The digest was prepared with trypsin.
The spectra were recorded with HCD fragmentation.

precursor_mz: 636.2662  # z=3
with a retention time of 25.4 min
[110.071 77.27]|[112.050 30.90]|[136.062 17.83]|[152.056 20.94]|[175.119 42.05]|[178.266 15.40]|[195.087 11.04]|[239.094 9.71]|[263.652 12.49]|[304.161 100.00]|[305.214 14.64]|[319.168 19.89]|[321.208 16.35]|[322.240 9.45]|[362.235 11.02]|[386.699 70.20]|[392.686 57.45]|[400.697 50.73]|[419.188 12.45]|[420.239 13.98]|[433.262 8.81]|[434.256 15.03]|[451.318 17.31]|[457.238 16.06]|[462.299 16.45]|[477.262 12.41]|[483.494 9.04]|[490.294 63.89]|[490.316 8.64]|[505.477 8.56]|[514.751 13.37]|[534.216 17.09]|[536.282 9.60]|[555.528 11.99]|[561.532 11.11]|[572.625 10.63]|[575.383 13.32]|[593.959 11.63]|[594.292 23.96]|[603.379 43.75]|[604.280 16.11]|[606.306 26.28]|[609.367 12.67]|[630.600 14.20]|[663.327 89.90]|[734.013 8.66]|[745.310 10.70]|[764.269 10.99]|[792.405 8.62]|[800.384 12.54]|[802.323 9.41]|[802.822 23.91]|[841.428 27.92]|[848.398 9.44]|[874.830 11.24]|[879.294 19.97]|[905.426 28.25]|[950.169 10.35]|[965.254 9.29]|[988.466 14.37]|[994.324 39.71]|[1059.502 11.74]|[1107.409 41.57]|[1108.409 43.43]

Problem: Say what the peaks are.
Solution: 304.16 y2; 663.33 b4; 110.07 Imm-H; 400.70 b5++; 1108.41 y9 iso1; 175.12 y1; 1107.41 y9; 994.32 y8; 606.31 b3; 879.29 y7; 534.22 y4; 457.24 b6++; 305.21 intact tag; 420.24 b1; 514.75 b7++; 800.38 b5; 419.19 y3; 477.26 b2; 195.09 int GH; 764.27 y6; 802.32 b12++

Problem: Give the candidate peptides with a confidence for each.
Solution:
* [+304.2071]-DGEGHLDDDDDDER - almost certain

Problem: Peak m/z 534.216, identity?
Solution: mz=534.216; ion=y4; description=the last 4 residues (DDER), charge 1+

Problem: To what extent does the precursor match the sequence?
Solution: The m/z should be 636.2668 in theory, so the error is -0.9 ppm.

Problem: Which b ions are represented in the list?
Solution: b1, b2, b3, b4, b5, b6, b7 and b12.